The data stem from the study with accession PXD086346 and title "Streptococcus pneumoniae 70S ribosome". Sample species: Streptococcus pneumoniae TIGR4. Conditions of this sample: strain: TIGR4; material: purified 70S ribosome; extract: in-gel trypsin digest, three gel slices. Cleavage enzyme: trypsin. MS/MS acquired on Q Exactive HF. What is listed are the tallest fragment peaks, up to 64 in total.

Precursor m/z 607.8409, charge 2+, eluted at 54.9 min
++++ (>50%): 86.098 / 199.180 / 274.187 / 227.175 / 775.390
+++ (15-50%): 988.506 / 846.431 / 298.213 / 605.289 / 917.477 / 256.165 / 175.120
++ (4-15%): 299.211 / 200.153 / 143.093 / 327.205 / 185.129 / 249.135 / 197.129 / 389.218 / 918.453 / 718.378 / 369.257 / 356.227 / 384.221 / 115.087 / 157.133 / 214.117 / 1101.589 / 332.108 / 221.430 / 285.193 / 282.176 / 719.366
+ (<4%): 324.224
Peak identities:
mz,ion
86.098,Imm-L/I
157.133,int LA-CO
175.120,y1
185.129,int LA
199.180,a2
214.117,int AAA
227.175,b2
256.165,int LAA
274.187,y2
298.213,b3
327.205,int LAAA
332.108,int SED
389.218,y3
605.289,y5
718.378,y6
775.390,y7
846.431,y8
917.477,y9
988.506,y10
1101.589,y11
Best match: ILAAAGISEDVR
ID confidence: 0.99
Molecular formula: C52H91N15O18 | Calculated monoisotopic mass: 1213.6667 Da | Precursor mass error: +0.5 ppm | Bonds covered: 10 of 11 | Protein's organism: Streptococcus pneumoniae